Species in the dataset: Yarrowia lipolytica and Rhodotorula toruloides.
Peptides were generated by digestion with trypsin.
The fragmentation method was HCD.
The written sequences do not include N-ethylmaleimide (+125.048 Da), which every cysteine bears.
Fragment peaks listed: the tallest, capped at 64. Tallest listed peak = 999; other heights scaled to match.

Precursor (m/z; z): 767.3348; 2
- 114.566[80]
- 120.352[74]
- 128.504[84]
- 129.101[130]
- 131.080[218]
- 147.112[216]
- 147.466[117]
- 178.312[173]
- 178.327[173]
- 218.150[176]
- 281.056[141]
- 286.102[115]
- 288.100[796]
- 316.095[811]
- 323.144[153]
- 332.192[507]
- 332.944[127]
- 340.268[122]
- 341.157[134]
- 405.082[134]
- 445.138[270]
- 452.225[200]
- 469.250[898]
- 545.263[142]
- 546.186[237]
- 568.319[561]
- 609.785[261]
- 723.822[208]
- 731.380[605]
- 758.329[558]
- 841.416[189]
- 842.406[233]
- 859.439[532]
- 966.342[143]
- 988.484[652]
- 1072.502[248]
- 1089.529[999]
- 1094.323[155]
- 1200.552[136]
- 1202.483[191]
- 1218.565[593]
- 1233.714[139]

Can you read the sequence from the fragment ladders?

The precursor at m/z 767.3348 with charge 2+ has a neutral mass of 1532.655 Da.

Series: y; read from: C-terminus; start: water plus a proton (19.018):
y1 147.112: +128.094 = K
y2 218.150: +71.038 = A
y3 332.192: +114.042 = N
y4 469.250: +137.058 = H
y5 568.319: +99.069 = V
y6 731.380: +163.061 = Y
y7 859.439: +128.059 = Q
y8 988.484: +129.045 = E
y9 1089.529: +101.045 = T
y10 1218.565: +129.036 = E
MH+ - last y ion: 315.10 = maybe C(+125.05) + S; order not shown

b series, N-terminal end first, starting from the mass of a proton (1.007):
b2 316.095: +315.088 = maybe C(+125.05) + S; order not shown
b3 445.138: +129.043 = E
b4 546.186: +101.048 = T
b(n) 966.342: +420.156 = a gap (residues unknown)
b(n) 1202.483: +236.141 = maybe H + V; order not shown
What remains between the final b ion and the whole peptide (MH+, less water)? 313.17 = a gap (residues unknown)

What the steps support is (315.088 Da)ETEQYVHNAK; they leave the rest open.

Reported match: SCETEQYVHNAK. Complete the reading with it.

- SC[Nethylmaleimide]: calculated 315.089, observed 315.088
Whole peptide: calculated 1532.657 Da, measured 1532.655.

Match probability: 0.99
Assignments:
1089.529 → y9
469.250 → y4
316.095 → b2
288.100 → a2
988.484 → y8
731.380 → y6
1218.565 → y10
568.319 → y5
758.329 → prec-18^2
859.439 → y7
332.192 → y3
445.138 → b3
609.785 → y10^2
1072.502 → y9-17
546.186 → b4
842.406 → y7-17
147.112 → y1
723.822 → y11^2
452.225 → y4-17
1202.483 → b9
218.150 → y2
323.144 → HNA internal
966.342 → b7
545.263 → y9^2
1200.552 → y10-18
129.101 → y1-18